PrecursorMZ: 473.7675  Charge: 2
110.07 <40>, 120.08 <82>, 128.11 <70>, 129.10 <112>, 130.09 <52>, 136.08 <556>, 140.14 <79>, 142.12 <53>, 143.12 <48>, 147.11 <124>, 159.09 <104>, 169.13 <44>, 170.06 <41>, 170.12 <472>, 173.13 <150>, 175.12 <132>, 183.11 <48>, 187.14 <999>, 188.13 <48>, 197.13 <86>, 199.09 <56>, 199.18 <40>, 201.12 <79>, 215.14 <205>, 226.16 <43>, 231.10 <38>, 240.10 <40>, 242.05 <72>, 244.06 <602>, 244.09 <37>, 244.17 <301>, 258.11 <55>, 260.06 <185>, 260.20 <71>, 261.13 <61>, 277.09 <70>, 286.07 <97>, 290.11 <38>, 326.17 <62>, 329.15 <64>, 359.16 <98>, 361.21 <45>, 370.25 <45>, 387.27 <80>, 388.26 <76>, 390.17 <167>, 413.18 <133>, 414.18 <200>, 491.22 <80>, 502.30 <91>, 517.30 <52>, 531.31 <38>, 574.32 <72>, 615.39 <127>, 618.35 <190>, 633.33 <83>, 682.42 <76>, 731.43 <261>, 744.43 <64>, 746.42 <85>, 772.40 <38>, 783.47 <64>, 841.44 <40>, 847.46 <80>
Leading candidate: VTLM[Oxidation]EIPK
ID confidence: high, 90%
Precursor mass error: -0.1 ppm; Explained intensity: 17%; Cleavages seen: 5 of 7; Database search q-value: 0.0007; Organism: Drosophila melanogaster; Observed mass: 945.520 Da; Residues whose order the peaks leave open: M4-I6
Explained peaks: 129.10 [y(1)-H2O] | 130.09 [y(1)-NH3] | 147.11 [y(1)] | 173.13 [a(2)] | 183.11 [b(2)-H2O] | 201.12 [b(2)] | 226.16 [y(2)-H2O] | 244.17 [y(2)] | 633.33 [y(5)] | 682.42 [y(6)-CH4SO] | 746.42 [y(6)] | 783.47 [y(7)-CH4SO] | 847.46 [y(7)]

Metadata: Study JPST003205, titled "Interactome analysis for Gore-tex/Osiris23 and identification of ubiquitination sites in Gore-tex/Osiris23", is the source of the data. Sample origin: Drosophila melanogaster. Sample conditions: strain: Schneider 2 (S2) cells; material: cultured cells; medium: Sf-900II serum-free medium. Digestion protease: trypsin.